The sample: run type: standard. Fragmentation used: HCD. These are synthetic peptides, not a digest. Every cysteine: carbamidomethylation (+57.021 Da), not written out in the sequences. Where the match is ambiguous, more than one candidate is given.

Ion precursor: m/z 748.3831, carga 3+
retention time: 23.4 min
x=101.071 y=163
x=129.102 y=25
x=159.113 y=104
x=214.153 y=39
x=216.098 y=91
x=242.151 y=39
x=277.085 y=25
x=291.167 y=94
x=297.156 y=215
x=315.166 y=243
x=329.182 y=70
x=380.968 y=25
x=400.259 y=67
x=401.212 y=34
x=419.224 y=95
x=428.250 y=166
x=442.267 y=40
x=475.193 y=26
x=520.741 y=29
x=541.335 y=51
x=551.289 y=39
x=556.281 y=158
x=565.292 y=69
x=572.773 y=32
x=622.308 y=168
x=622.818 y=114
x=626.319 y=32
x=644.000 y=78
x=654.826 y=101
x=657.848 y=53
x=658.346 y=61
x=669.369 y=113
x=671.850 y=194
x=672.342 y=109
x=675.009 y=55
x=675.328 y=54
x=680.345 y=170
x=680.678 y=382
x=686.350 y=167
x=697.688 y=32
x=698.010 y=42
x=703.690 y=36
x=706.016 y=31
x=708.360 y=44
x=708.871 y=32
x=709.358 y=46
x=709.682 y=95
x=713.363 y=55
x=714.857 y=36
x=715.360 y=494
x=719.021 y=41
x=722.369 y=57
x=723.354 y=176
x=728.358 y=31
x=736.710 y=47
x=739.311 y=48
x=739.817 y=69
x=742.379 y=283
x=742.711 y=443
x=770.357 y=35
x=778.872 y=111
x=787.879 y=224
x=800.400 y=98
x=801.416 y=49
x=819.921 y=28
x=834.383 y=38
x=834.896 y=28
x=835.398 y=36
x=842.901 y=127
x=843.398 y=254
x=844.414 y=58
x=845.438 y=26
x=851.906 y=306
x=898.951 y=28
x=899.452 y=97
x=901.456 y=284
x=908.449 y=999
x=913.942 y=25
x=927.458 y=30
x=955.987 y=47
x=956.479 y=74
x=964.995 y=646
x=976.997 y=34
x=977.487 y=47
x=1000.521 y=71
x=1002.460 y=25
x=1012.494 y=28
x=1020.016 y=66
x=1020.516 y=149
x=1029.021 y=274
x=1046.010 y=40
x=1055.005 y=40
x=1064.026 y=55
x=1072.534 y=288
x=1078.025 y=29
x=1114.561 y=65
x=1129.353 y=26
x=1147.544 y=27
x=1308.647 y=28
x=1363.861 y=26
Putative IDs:
  VSQILQEHGHNVTMLHQSGK [99%]
Modifications: none; Theoretical neutral mass: 2242.1277 Da; Mass error: -0.1 ppm; Bonds covered: 17 of 19; Stretches of unproven order: Q6-E7, G19-K20
Fragment matches: y3 at 291.167, y4 at 419.224, y5 at 556.281, y6 at 669.369, y7 at 800.400, y8 at 901.456, y9 at 1000.521, y10 at 1114.561, y11++ at 626.319, y12 at 1308.647, y12++ at 654.826, y13++ at 723.354, y15++ at 851.906, y16++ at 908.449, y17++ at 964.995, y18++ at 1029.021, y18+++ at 686.350, y19++ at 1072.534, y19+++ at 715.360, b3 at 315.166, b4 at 428.250, b5 at 541.335, b10++ at 565.292, b11++ at 622.308, b12++ at 671.850, b13++ at 722.369, b14++ at 787.879, b17++ at 976.997, b18++ at 1020.516, y1-H2O at 129.102, y4-H2O at 401.212, y15-H2O++ at 842.901, y15-NH3++ at 843.398, y16-H2O++ at 899.452, y17-H2O++ at 955.987, y17-NH3++ at 956.479, y18-H2O++ at 1020.016, y19-NH3++ at 1064.026, b3-H2O at 297.156, b13-H2O++ at 713.363, a2 at 159.113, precursor-H2O+++ at 742.379, precursor-NH3+++ at 742.711, internal-QI-CO at 214.153, internal-SQ at 216.098, internal-QI at 242.151, internal-SQI at 329.182, internal-SQIL at 442.267, Q immonium at 101.071